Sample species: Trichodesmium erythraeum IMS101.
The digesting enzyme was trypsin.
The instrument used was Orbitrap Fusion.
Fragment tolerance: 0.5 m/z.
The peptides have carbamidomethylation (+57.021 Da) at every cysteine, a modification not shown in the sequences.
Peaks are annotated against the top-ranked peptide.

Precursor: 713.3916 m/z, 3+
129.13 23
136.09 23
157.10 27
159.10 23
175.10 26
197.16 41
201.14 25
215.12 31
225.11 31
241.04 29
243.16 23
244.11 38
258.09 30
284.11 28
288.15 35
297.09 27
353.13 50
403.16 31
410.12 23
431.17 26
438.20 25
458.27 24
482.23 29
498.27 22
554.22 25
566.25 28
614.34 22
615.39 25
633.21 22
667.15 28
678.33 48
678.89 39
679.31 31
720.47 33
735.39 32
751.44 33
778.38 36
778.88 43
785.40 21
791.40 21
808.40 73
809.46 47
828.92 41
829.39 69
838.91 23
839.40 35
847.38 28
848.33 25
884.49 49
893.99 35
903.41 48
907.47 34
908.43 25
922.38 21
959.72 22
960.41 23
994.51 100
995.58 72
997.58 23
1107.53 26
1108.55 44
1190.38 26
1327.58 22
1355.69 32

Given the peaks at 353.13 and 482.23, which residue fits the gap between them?
Subtraction gives 129.10, which matches the residue mass of glutamate (E) (129.04).

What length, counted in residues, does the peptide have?
Its length is 19 residues.

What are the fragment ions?
| m/z | ion |
|---|---|
| 458.27 | y4 |
| 614.34 | y5 +R |
| 751.44 | y6 +H |
| 808.40 | y7 +G |
| 907.47 | y8 +V |
| 994.51 | y9 +S |
| 498.27 | y9^2 |
| 1107.53 | y10 +I |
| 554.22 | y10^2 |
| 1355.69 | y12 +TF |
| 678.33 | y12^2 |
| 735.39 | y13^2 +I |
| 778.88 | y14^2 +S |
| 829.39 | y15^2 +T |
| 893.99 | y16^2 +E |
| 225.11 | b2 +(-17.03)-QL |
| 353.13 | b3 +Q |
| 482.23 | b4 +E |
| 129.13 | y1-H2O |
| 243.16 | y2-NH3 |
| 791.40 | y7-NH3 |
| 566.25 | b5-NH3 |
| 197.16 | a2 |
| 884.49 | b8 or y16-H2O^2 |
| 809.46 | y7 M+1 |
| 908.43 | y8 M+1 |
| 995.58 | y9 M+1 |

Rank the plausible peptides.
1) (-17.03)-QLQETSITFISVGHRPTLK (0.99)

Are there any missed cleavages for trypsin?
Count: 0.